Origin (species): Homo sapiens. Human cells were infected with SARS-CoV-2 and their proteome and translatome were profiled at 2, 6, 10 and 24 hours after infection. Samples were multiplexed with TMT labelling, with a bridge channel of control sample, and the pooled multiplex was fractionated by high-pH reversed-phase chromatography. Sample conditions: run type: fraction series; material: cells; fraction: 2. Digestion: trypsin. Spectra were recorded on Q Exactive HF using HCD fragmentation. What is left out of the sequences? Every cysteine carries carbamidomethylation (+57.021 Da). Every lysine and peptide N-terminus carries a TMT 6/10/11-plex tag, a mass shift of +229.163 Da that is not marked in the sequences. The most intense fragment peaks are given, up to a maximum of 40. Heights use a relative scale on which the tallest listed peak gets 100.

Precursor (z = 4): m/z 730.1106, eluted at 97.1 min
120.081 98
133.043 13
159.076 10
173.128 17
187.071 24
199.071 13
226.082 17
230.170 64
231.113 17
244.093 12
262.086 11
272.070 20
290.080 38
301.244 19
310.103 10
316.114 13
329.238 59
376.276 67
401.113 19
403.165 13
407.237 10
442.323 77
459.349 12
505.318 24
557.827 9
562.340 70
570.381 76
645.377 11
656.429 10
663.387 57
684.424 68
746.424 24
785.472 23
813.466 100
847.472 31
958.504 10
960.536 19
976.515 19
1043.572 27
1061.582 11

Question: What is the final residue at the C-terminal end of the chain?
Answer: The residue is lysine (K).

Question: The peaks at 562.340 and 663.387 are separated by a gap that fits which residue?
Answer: The distance between the peaks is 101.047, which fits the residue mass of threonine (T), 101.048.

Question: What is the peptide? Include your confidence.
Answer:
1) VIQNEFTVGEECELETM(ox)TGEK (high, 99%)

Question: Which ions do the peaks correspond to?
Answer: {"120.081": "F immonium", "133.043": "C(cam) immonium", "159.076": "internal TG", "187.071": "internal GE", "226.082": "internal NE-H2O", "230.170": "cleaved tag", "244.093": "internal NE", "262.086": "internal EC-CO", "272.070": "internal EC-H2O", "290.080": "internal EC", "301.244": "a1+", "316.114": "internal GEE", "329.238": "b1+", "376.276": "y1+", "403.165": "internal CEL", "442.323": "b2+", "505.318": "y2+", "562.340": "y3+", "570.381": "b3+", "645.377": "y4-H2O+", "656.429": "a4+", "663.387": "y4+", "684.424": "b4+", "746.424": "y5-CH4SO+", "785.472": "a5+", "813.466": "b5+", "847.472": "y6-CH4SO+", "960.536": "b6+", "976.515": "y7-CH4SO+", "1043.572": "b7-H2O+", "1061.582": "b7+"}

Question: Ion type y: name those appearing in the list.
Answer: y1, y2, y3 and y4.